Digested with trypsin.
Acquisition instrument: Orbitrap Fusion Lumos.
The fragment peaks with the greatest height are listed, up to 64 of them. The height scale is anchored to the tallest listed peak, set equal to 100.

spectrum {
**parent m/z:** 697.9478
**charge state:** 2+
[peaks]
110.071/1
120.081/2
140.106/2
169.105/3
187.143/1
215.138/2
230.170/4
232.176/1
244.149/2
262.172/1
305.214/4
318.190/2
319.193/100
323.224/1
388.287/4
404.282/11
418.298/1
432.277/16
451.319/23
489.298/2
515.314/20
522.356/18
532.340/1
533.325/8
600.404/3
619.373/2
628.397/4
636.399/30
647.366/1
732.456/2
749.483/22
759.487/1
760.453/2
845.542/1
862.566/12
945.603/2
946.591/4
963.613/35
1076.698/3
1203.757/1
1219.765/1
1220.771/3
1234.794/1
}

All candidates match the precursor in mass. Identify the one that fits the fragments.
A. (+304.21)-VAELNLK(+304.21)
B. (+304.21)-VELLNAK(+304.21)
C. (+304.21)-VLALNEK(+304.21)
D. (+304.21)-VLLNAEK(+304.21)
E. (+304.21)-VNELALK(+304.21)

It is B, (+304.21)-VELLNAK(+304.21). b and y ions with a match: 2 for A, 8 for B, 2 for C, 2 for D and 4 for E.

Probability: 99%
Fragment ions:
451.32	y(1)
522.36	y(2)
636.40	y(3)
749.48	y(4)
862.57	y(5)
404.28	b(1)
533.33	b(2)
759.49	b(4)
619.37	y(3)-NH3
732.46	y(4)-NH3
845.54	y(5)-NH3
515.31	b(2)-H2O
628.40	b(3)-H2O
305.21	intact tag